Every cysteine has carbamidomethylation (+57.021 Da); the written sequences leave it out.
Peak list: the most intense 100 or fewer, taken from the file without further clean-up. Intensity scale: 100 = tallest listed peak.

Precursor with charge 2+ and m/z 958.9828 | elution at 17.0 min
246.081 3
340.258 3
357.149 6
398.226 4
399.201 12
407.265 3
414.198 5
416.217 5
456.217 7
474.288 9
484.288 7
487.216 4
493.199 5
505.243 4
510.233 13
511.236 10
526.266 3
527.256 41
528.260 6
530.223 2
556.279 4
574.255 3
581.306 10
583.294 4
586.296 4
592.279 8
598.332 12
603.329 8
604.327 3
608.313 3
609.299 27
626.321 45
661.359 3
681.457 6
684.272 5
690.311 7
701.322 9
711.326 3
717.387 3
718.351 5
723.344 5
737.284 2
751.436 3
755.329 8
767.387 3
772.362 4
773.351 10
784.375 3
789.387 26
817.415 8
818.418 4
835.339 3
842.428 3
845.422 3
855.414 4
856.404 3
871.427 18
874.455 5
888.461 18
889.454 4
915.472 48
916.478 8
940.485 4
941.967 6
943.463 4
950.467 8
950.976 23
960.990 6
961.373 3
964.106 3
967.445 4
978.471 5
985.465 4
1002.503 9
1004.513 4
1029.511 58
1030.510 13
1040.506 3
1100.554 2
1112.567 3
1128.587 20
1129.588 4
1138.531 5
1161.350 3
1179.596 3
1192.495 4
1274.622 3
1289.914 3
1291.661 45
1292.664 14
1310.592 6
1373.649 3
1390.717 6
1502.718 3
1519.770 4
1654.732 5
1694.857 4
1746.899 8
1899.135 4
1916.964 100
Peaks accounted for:
474.288,y4
603.329,y5 +E
717.387,y6 +N
915.472,y8 +PT
1029.511,y9 +N
1128.587,y10 +V
1291.661,y11 +Y
1390.717,y12 +V
1746.899,y15 +NNQ
399.201,b4
527.256,b5 +Q
626.321,b6 +V
789.387,b7 +Y
888.461,b8 +V
1002.503,b9 +N
586.296,y5-NH3
556.279,y10-NH3++
1274.622,y11-NH3
510.233,b5-NH3
608.313,b6-H2O
609.299,b6-NH3
772.362,b7-NH3
871.427,b8-NH3
985.465,b9-NH3
598.332,a6
950.467,parent-NH3++
1916.964,parent
357.149,NNQ internal
456.217,VNNQ internal
505.243,NQVY internal
528.260,b5 isotope
604.327,y5 isotope
916.478,y8 isotope
1030.510,y9 isotope
1129.588,y10 isotope
1292.664,y11 isotope
Candidate sequences:
  AVNNQVYVNPTNEVIDK, probability 0.99
Mods: none
Formula: C83H133N23O29
Theoretical neutral mass: 1915.9640 Da
Precursor mass error: -6.7 ppm
Cleavages seen: 10 of 16
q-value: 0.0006
Measured neutral mass: 1915.951 Da

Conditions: Proteolysis was carried out with trypsin. The measurements were made on timsTOF Pro.